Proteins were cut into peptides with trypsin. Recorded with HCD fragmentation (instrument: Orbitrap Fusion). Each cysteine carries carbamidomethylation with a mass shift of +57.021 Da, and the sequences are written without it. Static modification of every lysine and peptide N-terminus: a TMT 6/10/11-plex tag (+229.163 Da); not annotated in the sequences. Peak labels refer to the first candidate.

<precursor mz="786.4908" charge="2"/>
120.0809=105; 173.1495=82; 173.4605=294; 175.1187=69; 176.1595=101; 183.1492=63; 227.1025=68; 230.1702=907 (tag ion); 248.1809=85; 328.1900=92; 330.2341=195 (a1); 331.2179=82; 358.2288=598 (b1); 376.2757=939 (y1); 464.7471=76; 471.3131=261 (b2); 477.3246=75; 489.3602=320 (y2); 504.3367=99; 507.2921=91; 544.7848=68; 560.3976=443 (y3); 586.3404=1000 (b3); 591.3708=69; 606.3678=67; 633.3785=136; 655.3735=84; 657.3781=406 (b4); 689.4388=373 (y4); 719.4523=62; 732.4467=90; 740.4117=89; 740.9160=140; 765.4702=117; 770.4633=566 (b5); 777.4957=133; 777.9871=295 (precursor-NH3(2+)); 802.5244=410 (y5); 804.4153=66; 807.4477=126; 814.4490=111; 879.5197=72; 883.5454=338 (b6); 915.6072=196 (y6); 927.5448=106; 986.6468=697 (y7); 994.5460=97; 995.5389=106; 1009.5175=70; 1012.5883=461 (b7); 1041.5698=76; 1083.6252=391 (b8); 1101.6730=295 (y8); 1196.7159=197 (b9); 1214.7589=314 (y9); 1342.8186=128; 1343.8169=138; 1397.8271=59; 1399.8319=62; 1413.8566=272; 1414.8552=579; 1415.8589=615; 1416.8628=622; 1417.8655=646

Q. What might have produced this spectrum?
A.
- QLDALLEALK	0.99

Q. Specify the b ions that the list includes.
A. b1, b2, b3, b4, b5, b6, b7, b8 and b9.

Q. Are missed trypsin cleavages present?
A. None were missed.

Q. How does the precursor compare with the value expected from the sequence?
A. Compared with the calculated m/z (786.4923), the error amounts to -1.9 ppm.